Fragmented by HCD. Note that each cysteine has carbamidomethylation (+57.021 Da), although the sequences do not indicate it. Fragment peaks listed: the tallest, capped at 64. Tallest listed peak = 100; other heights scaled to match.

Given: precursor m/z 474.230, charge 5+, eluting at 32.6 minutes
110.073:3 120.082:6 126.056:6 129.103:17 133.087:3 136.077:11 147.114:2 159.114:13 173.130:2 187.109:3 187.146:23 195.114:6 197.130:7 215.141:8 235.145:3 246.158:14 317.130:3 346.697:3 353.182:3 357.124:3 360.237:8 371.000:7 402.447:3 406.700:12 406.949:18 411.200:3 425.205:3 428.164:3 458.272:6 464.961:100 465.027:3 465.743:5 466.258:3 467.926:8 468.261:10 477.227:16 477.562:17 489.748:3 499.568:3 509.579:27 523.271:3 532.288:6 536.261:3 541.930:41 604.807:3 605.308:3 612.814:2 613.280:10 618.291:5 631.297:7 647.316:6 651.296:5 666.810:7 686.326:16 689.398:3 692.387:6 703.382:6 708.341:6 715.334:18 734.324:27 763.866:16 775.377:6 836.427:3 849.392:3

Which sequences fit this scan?
SVQGGMALPPPPHGHEGADGDGRK [90%]

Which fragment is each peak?
immonium H at 110.073 | y1-18 at 129.103 | y1 at 147.114 | a2 at 159.114 | b2 at 187.109 | int GGMA at 317.130 | y3 at 360.237 | b5-18 at 411.200 | y14^3+ at 477.227 | y14^3+ iso1 at 477.562 | y15^3+ at 509.579 | y5 at 532.288 | y16^3+ at 541.930 | b7-18 at 613.280 | y12^2+ at 618.291 | b7 at 631.297 | y6 at 647.316 | y13^2+ at 666.810 | y14^2+ at 715.334 | y15^2+ at 763.866 | y8 at 775.377

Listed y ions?
y1, y3, y5, y6, y8, y12, y13, y14, y15 and y16.

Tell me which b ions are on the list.
b2 and b7.

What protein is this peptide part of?
Pre-B-cell leukemia transcription factor 3 (PBX3, P40426), residues 20 to 43.

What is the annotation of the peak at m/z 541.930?
Assignment for m/z 541.930: y16^3+, i.e. the last 16 residues (PPPPHGHEGADGDGRK), charge 3+.